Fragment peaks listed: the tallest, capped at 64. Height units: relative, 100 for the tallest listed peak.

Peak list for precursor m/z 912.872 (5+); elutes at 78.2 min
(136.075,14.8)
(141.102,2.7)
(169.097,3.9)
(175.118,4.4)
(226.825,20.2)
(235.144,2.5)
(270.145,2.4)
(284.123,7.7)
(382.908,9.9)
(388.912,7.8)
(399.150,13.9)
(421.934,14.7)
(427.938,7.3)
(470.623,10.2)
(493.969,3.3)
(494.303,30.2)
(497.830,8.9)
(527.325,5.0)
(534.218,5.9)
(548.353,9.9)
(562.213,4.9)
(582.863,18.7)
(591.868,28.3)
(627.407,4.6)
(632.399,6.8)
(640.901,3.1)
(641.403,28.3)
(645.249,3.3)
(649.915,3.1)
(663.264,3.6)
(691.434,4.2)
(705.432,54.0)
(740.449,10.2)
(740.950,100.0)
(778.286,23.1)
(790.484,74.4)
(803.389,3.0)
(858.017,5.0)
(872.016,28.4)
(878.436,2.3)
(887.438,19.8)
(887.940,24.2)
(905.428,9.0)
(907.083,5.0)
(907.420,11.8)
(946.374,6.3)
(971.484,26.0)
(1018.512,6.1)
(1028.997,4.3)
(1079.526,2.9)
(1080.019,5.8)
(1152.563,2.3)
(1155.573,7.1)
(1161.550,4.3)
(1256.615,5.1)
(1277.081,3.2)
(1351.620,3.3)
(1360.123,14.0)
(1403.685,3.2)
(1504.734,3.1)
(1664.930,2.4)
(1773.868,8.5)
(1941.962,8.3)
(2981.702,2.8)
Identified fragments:
- 175.118: y(1) +R
- 905.428: y(8)
- 1018.512: y(9) +L
- 1155.573: y(10) +H
- 1256.615: y(11) +T
- 1403.685: y(12) +F
- 1504.734: y(13) +T
- 803.389: y(14)(2+) +T
- 1773.868: y(16) +PA
- 887.438: y(16)(2+)
- 1941.962: y(18) +PA
- 971.484: y(18)(2+)
- 1028.997: y(19)(2+) +D
- 1079.526: y(20)(2+) +T
- 1360.123: y(25)(2+)
- 907.083: y(25)(3+)
- 497.830: b(4)(2+)
- 548.353: b(5)(2+) +T
- 591.868: b(6)(2+) +S
- 641.403: b(7)(2+) +V
- 705.432: b(8)(2+) +Q
- 740.950: b(9)(2+) +A
- 790.484: b(10)(2+) +V
- 872.016: b(11)(2+) +Y
- 878.436: y(16)-H2O(2+)
- 1351.620: y(25)-NH3(2+)
- 582.863: b(6)-H2O(2+)
- 632.399: b(7)-H2O(2+)
- 141.102: int PA-CO
- 169.097: int PA
- 270.145: int PAT
- 284.123: int PAD
- 399.150: int PADD
- 562.213: int PADDY
- 663.264: int PADDYT
- 136.075: Imm-Y
- 887.940: y(16)(2+) isotope
- 907.420: y(25)(3+) isotope
- 1080.019: y(20)(2+) isotope
Top hit: [TMTpro]-K[TMTpro]GSITSVQAVYVPADDYTDPAPATTFTHLDATTNLDR
Reliability: 99%
Calculated mass: 4559.3317 Da; Share of listed intensity explained: 75%; Cleavages seen: 21 of 36; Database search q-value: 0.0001; Taxon: Bdellovibrio bacteriovorus

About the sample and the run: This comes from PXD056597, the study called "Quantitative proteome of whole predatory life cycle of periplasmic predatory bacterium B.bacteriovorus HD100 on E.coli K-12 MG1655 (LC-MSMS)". Sample from Bdellovibrio bacteriovorus HD100. Sample details: strain: HD100 and K-12 MG1655; material: cell pellet; genotype: wild type; medium: Ca/HEPES buffer. Protease: trypsin. The mass spectrometer used for acquisition was Orbitrap Fusion Lumos.